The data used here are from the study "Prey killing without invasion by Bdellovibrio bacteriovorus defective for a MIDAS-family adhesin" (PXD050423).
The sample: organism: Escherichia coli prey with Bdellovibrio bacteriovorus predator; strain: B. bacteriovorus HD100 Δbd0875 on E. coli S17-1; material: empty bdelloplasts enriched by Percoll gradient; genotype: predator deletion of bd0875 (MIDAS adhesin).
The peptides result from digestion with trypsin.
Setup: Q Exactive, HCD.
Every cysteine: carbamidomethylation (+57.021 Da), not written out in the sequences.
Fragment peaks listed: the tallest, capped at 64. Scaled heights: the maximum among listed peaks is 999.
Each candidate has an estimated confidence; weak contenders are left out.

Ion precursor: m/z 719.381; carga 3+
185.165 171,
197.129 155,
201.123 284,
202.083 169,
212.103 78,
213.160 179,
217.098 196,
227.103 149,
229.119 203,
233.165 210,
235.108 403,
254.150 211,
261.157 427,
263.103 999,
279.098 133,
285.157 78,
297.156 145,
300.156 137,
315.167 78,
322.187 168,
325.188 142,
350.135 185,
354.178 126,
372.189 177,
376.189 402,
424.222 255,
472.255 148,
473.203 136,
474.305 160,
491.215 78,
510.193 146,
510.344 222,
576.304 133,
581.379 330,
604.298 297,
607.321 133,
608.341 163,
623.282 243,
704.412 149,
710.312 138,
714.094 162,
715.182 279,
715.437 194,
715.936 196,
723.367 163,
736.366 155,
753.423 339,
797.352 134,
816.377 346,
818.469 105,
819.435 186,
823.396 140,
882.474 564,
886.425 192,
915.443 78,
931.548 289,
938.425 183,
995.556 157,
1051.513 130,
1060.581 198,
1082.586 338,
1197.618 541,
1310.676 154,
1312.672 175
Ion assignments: b3-18 254.150, b4-18 325.188, y4 474.305, b12-18^2 604.298, y6 704.412, y7 818.469, y8 931.548, y9 1060.581, y10 1197.618, y11 1312.672
Leading candidate: LGTALAM(+15.99)AVDHEINMVSLVR 0.90
Formula: C92H158N26O29S2
Cleavages seen: 7 of 19
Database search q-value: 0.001
Observed mass: 2155.121 Da
Residues whose order the peaks leave open: L1-V9, M15-V16, S17-R20
Probably mixed in: LPEYTPDVNQLYDALYNK/3 at m/z 719.35, with y2 261.157, y3 424.222, y5 608.341, y6 723.367, b7 816.377, b8 915.443